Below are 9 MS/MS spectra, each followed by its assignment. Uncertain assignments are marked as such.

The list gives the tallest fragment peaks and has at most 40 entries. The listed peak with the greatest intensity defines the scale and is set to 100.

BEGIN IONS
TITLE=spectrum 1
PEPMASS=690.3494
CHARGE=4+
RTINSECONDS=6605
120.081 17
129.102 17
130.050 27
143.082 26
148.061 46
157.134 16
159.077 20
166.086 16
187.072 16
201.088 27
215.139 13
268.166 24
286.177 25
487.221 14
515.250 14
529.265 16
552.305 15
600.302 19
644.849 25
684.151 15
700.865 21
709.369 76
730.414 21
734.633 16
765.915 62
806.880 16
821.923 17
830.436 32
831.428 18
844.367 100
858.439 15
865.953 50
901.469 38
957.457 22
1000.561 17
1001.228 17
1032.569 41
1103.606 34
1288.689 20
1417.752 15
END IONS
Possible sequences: no peptide assigned
Observed mass: 2757.368 Da

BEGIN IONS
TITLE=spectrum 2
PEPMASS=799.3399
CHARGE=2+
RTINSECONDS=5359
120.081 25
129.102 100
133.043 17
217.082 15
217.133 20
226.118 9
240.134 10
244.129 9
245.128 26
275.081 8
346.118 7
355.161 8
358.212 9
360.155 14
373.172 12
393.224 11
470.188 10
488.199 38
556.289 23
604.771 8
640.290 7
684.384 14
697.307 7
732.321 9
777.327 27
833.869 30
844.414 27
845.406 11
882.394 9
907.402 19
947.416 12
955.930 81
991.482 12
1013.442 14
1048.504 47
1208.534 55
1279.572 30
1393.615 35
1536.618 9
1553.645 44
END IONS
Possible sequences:
  DPTSSPTTDSSLDSST - 60%
  anything else - 40%
Observed mass: 1596.665 Da
What each peak is: b5 488.199, y10 1013.442, b5-H2O 470.188

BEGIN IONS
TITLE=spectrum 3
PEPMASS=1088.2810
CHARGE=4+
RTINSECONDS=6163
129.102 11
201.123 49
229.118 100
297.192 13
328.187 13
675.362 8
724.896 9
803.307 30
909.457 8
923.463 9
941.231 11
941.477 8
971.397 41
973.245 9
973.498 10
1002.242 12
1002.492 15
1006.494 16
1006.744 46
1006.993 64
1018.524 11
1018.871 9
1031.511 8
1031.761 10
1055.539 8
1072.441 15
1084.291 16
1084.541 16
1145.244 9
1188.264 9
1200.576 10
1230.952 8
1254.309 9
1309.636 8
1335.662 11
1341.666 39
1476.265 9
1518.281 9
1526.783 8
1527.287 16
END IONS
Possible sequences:
  DLVPAKQANVRC(cam)PQVVIQFYEERLTWHTPAPDEAGAED - 60%
  anything else - 40%
Observed mass: 4349.095 Da
What each peak is: b2 229.118, y35 4+ M+2 1006.993, a2 201.123, y35 4+ M+1 1006.744, y10 971.397, y35 3+ 1341.666, y8 803.307, y35 4+ 1006.494, y11 1072.441, int PAK 297.192, b3 328.187

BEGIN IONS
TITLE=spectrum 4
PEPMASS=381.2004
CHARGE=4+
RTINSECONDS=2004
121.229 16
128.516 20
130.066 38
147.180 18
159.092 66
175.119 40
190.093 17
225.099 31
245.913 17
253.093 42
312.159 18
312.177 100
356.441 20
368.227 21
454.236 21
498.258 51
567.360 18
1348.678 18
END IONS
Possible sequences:
  DHTKRTWVWHR - 90%
Formula: C69H100N24O16
Calculated monoisotopic mass: 1520.7749 Da
Explained intensity: 61%
Protein: E3 ubiquitin-protein ligase (LOC113498820, A0A7E5W2M6)
Observed mass: 1520.772 Da
What each peak is: y2 312.177, W immonium 159.092, y3 498.258, b2 253.093, y1 175.119, a2 225.099, b7-H2O 2+ 454.236

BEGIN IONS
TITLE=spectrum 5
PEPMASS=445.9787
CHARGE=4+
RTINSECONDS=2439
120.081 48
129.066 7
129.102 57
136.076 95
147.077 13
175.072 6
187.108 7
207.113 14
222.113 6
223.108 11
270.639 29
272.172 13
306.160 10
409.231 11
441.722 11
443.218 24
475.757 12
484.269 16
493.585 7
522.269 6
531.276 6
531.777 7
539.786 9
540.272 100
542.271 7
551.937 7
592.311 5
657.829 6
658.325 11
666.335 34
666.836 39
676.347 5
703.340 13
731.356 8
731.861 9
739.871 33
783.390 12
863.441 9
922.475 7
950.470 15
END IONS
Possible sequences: unknown
Observed mass: 1779.886 Da

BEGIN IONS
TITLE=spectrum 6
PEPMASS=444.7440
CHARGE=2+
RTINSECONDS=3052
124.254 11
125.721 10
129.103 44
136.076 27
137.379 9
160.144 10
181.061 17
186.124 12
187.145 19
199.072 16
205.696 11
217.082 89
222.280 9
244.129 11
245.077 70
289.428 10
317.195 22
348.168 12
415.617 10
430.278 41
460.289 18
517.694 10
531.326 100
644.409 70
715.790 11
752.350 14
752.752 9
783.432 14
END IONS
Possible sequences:
  DELTLARA - 95%
Formula: C37H65N11O14
Calculated monoisotopic mass: 887.4712 Da
Explained intensity: 56%
Observed mass: 887.473 Da
What each peak is: y5 531.326, a2 217.082, b2 245.077, y6 644.409, y4 430.278, y3 317.195

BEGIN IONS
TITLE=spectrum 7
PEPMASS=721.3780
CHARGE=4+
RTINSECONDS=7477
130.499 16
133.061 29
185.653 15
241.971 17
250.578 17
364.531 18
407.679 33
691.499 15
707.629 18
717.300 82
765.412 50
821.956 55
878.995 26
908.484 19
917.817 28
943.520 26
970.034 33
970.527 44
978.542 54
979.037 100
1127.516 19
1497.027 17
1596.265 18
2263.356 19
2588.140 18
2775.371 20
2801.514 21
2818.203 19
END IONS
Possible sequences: not identified
Observed mass: 2881.483 Da

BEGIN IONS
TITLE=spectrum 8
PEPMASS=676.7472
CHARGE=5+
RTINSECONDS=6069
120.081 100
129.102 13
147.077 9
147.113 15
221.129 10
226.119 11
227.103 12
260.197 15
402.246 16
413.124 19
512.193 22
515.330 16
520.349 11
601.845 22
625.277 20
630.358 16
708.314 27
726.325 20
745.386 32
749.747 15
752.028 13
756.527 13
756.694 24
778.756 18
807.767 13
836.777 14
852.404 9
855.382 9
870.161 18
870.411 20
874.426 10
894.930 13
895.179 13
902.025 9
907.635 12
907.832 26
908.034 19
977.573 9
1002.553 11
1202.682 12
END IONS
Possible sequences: none found
Observed mass: 3378.700 Da

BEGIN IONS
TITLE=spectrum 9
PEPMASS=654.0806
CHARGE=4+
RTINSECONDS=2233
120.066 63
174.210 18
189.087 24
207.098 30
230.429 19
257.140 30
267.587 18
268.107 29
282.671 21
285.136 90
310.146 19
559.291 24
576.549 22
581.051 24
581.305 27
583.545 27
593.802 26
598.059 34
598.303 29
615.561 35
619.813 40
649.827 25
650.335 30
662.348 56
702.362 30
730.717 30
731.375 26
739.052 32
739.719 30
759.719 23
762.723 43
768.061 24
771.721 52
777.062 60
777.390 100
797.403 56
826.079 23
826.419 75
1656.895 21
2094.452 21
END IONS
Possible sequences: none found
Observed mass: 2612.293 Da

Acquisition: Sample from Trichoplusia ni. Conditions of this sample: strain: High Five cells; material: purified recombinant human UBR4/KCMF1/CALM1 complex with copurified insect proteins; extract: HisTrap affinity and size-exclusion purification. Protease: Asp-N. Note that the data were acquired on Orbitrap Exploris 480 with HCD fragmentation.